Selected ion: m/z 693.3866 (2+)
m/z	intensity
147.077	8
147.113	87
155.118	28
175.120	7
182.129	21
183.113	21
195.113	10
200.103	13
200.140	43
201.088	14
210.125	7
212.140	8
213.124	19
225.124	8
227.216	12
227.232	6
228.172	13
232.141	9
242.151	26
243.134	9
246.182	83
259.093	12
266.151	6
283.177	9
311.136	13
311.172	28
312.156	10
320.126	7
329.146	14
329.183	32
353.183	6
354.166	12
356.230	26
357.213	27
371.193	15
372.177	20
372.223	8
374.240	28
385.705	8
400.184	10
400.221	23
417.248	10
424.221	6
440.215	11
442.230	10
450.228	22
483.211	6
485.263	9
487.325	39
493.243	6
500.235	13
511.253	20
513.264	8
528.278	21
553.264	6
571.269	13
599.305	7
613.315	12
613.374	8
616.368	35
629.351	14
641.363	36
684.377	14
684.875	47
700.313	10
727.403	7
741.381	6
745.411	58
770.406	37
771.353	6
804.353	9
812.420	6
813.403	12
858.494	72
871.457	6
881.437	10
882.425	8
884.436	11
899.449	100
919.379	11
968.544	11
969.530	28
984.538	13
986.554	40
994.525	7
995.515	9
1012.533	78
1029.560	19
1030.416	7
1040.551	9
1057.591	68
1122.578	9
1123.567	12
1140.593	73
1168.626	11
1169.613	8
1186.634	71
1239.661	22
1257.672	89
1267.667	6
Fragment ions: {"b8": 899.45, "y11": 1257.67, "y1": 147.11, "y2": 246.18, "b9": 1012.53, "b10": 1140.59, "y7": 858.49, "y10": 1186.63, "y9": 1057.59, "y6": 745.41, "prec-NH3 2+": 684.88, "b2": 200.14, "y8": 986.55, "y4": 487.33, "b7": 770.41, "b6": 641.36, "y5": 616.37, "b3": 329.18, "y8-NH3": 969.53, "y3": 374.24, "b3-H2O": 311.17, "y3-NH3": 357.21, "y3-H2O": 356.23, "internal QL": 242.15, "b4": 400.22, "b8 2+": 450.23, "b11": 1239.66, "b2-NH3": 183.11, "b5": 528.28, "b2-H2O": 182.13, "internal LQ[Deamidated]E": 372.18, "b5-NH3": 511.25, "internal QLQ[Deamidated]": 371.19, "internal EAQ": 329.15, "prec-H2O 2+": 684.38, "internal AE": 201.09, "a9": 984.54, "internal QLQ[Deamidated]E": 500.24, "y2-H2O": 228.17, "internal AQ": 200.10, "internal EAQ-H2O": 311.14, "internal Q[Deamidated]E": 259.09, "b10-NH3": 1123.57, "internal LQ[Deamidated]E-H2O": 354.17, "y8-H2O": 968.54, "y10-H2O": 1168.63, "b3-NH3": 312.16, "internal AEAQ": 400.18, "b8-H2O": 881.44, "internal EAQL": 442.23, "y8-NH3 2+": 485.26, "b9-NH3": 995.52, "b10-H2O": 1122.58, "internal LQ[Deamidated]": 243.13, "b8-NH3": 882.43, "a4": 372.22, "y10-NH3": 1169.61, "b7 2+": 385.71, "y6-H2O": 727.40, "b9-H2O": 994.53, "a8": 871.46}
Suggested sequence: KAEAQLQ[Deamidated]ELQVK
Confidence in the match: almost certain
Modifications: deamidation on Q7
Precursor mass error: +1.8 ppm
Explained intensity: 82%
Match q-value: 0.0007
From protein: Myosin-9 isoform X1 (myh9b, A0AC58J082)
Location: 1252-1263
Taxon: Danio rerio
Observed mass: 1384.759 Da
Stretches of unproven order: none

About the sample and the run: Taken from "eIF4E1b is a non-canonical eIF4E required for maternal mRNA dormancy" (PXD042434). The specimen is from Danio rerio. Anti-GFP agarose immunoprecipitation from oocyte or embryo lysates, on-bead tryptic digestion; nanoLC (PepMap C18, 120 min gradient) on Orbitrap Exploris 480 or Orbitrap Eclipse with FAIMS, data-dependent acquisition. Peptides were produced with trypsin as the protease. Frag. method: HCD.